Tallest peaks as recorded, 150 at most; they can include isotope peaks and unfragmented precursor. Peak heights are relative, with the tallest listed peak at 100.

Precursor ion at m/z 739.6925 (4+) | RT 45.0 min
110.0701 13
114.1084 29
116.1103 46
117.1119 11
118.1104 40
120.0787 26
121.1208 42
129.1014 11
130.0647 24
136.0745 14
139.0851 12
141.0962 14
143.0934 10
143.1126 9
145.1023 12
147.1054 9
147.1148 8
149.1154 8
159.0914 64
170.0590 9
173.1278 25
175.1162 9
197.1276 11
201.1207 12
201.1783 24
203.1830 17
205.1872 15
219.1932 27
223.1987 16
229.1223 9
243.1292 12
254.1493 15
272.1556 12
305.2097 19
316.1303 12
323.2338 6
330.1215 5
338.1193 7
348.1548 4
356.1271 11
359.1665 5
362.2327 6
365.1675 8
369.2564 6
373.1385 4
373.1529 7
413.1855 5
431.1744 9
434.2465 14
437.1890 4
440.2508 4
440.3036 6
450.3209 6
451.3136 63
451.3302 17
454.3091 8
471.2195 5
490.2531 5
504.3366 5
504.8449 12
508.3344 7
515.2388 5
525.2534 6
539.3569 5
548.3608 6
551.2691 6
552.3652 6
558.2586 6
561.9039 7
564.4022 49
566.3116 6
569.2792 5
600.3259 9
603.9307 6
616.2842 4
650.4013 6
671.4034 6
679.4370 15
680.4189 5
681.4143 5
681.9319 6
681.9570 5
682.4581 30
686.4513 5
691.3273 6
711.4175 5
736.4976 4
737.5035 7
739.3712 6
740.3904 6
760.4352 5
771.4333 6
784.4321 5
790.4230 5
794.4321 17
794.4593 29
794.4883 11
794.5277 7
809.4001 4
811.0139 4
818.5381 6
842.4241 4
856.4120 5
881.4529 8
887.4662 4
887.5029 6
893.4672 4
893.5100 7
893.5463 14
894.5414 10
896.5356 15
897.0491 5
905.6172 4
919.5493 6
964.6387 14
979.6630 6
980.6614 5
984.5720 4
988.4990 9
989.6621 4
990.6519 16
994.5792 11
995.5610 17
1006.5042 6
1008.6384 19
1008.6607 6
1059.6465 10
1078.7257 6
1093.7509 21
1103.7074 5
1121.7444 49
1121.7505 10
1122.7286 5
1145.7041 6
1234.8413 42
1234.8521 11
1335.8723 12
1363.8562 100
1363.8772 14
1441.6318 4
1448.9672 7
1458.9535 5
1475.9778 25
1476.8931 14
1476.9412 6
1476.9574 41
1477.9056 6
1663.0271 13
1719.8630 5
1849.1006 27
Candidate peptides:
1. (itraq8)-K(itraq8)GLTLIELWEGLTVDDIK(itraq8)	0.99
Modifications: an iTRAQ 8-plex tag on the N-terminus, an iTRAQ 8-plex tag on K1 and an iTRAQ 8-plex tag on K18
Chemical formula: C115[13C]21H227N30[15N]3O38
Monoisotopic mass: 2954.7460 Da
Error: -1.7 ppm
Bonds covered: 17 of 17
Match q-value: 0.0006
Organism: Felis catus
Precursor neutral mass: 2954.741 Da
Residues the ladder does not order: none
Interpreted peaks: 114.1084: tag reporter, 116.1103: tag reporter, 117.1119: tag reporter, 118.1104: tag reporter, 121.1208: tag reporter, 159.0914: immonium W, 305.2097: intact tag, 369.2564: b1 2+, 373.1529: int. WEG, 431.1744: int. TVDD, 451.3136: y1, 454.3091: b3 2+, 504.8449: b4 2+, 552.3652: b5-H2O 2+, 558.2586: int. ELWE, 564.4022: y2, 679.4370: y3, 737.5035: b1, 794.4593: y4, 794.5277: b2, 893.5100: y5, 896.5356: b10 2+, 990.6519: b4-H2O, 994.5792: y6, 1008.6607: b4, 1093.7509: a5, 1121.7505: b5, 1234.8413: b6, 1335.8723: a7, 1363.8772: b7, 1448.9672: a8, 1458.9535: b8-H2O, 1476.9574: b8, 1663.0271: b9, 1849.1006: b11

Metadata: Species: Felis catus. The proteins had been digested by trypsin. What were the spectra measured on? TripleTOF 5600.